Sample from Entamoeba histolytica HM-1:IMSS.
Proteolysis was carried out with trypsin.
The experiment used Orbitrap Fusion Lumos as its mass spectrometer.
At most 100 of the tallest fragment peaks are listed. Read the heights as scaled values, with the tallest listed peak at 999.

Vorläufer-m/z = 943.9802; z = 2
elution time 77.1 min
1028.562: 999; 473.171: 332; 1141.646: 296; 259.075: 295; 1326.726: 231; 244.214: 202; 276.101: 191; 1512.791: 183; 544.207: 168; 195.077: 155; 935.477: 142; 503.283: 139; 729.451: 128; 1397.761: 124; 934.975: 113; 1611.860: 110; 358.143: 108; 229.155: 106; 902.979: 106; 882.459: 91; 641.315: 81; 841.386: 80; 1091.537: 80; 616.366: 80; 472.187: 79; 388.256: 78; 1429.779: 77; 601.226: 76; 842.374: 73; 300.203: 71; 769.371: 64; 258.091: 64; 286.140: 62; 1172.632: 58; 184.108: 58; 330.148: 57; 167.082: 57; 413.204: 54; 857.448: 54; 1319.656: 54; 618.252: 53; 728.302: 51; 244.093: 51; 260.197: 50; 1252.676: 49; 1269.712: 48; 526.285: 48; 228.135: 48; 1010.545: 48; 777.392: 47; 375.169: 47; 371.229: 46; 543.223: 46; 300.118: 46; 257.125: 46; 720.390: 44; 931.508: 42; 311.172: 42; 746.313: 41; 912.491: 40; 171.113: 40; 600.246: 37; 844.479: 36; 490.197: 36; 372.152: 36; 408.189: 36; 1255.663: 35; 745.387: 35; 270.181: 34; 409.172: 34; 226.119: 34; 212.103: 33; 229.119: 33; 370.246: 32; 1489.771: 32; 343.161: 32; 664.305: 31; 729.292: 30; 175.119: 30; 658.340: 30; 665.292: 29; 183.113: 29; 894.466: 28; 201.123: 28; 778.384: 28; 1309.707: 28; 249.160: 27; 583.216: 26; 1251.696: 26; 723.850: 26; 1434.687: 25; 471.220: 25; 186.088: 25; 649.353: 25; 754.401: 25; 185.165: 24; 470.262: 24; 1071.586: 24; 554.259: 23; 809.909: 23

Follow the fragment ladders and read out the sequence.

The precursor m/z of 943.9802 at charge 2+ translates to a neutral mass of 1885.946 Da.

y series, reading in from the C-terminus, initial value water plus a proton (19.018):
y2 260.197: +241.179 = a mass that would fit K + L/I
y3 388.256: +128.059 = Q
y4 503.283: +115.027 = D
y5 616.366: +113.083 = L/I
y6 729.451: +113.085 = L/I
y7 844.479: +115.028 = D
y8 931.508: +87.029 = S
y9 1028.562: +97.054 = P
y10 1141.646: +113.084 = L/I
y11 1269.712: +128.066 = Q
y12 1326.726: +57.014 = G
y13 1397.761: +71.035 = A
y14 1512.791: +115.030 = D
y15 1611.860: +99.069 = V
The whole peptide (MH+) lies 275.09 above the last y ion, matching a mass that would fit M(+15.99) + Q

b ions: N-terminus first, starting mass one proton (1.007):
b2 276.101: +275.094 = a mass that would fit M(+15.99) + Q
b3 375.169: +99.068 = V
b4 490.197: +115.028 = D
b? 618.252: +128.055 = a mass that would fit Q, or A + G
b? 746.313: +128.061 = Q

So far the sequence reads [275.094]VDAGQLPSDLLDQ[241.179], with masses in place of the unread parts. Each L may be isoleucine.

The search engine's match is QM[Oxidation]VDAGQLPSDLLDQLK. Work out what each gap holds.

The gap of 275.094 is QM[Oxidation], calculated 275.094.
The gap of 241.179 is LK, calculated 241.179.
Whole peptide: calculated 1885.946 Da, measured 1885.946.

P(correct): 99%
Identified fragments:
1028.562	y9
473.171	b4-NH3
1141.646	y10
259.075	b2-NH3
1326.726	y12
276.101	b2
1512.791	y14
544.207	b5-NH3
935.477	precursor-H2O^2+ M+1
503.283	y4
729.451	y6
1397.761	y13
934.975	precursor-H2O^2+
1611.860	y15
358.143	b3-NH3
641.315	PSDLLD internal
841.386	b8-H2O
616.366	y5
472.187	b4-H2O
388.256	y3
601.226	b6-NH3
842.374	b8-NH3
258.091	b2-H2O
286.140	VDA internal
413.204	LPSD internal
618.252	b6
728.302	b7-H2O
244.093	DQ internal
260.197	y2
1252.676	y11-NH3
1269.712	y11
526.285	PSDLL internal
1010.545	y9-H2O
375.169	b3
371.229	y3-NH3
543.223	b5-H2O
300.118	PSD internal
257.125	AGQ internal
931.508	y8
311.172	b3-CH4SO
746.313	b7
600.246	b6-H2O
844.479	y7
490.197	b4
372.152	DAGQ internal
212.103	b2-CH4SO
229.119	DL internal
370.246	y3-H2O
343.161	VDAG internal
729.292	b7-NH3
201.123	DL-CO internal
1309.707	y12-NH3
1251.696	y11-H2O
186.088	GQ internal
470.262	LLDQ internal
554.259	b6-CH4SO